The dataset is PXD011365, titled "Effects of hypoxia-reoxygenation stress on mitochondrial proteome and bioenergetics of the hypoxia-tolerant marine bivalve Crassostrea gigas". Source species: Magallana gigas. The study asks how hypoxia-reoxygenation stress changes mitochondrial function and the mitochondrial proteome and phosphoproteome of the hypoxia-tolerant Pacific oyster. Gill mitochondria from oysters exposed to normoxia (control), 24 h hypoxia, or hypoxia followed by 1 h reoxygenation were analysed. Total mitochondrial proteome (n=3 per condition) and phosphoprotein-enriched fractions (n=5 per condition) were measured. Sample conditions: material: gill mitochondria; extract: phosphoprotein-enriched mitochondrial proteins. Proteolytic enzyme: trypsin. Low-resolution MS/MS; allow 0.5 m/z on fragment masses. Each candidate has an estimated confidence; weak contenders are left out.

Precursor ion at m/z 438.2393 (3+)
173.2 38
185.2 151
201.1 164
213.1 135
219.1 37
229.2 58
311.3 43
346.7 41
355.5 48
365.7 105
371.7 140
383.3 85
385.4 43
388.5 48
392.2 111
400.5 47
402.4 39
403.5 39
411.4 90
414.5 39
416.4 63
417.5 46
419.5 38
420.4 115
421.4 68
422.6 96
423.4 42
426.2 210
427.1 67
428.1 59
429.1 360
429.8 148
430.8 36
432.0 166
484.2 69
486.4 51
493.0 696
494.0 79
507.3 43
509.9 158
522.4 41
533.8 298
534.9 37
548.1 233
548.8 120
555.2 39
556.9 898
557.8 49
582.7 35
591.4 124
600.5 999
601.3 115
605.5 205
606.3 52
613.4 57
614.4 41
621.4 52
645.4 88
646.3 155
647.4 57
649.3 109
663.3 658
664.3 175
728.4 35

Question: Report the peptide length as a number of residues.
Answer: The peptide is 11 residues long.

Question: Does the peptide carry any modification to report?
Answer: Modifications to report: none.

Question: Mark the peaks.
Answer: a(2) = 173.2, b(2) = 201.1, y(9)^3 = 371.7, y(7)^2 = 411.4, y(8)^2 = 493.0, y(4) = 522.4, y(9)^2 = 556.9, y(10)-18^2 = 591.4, y(10)^2 = 600.5

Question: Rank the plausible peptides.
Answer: {"ISQYEAVHPIR": "99%"}

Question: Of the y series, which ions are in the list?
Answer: y4, y7, y8, y9 and y10.

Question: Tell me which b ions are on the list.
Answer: b2.

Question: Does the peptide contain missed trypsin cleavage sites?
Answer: Zero missed sites.

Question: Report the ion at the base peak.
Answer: m/z 600.5 is identified as y(10)^2, representing the last 10 residues (SQYEAVHPIR), charge 2+.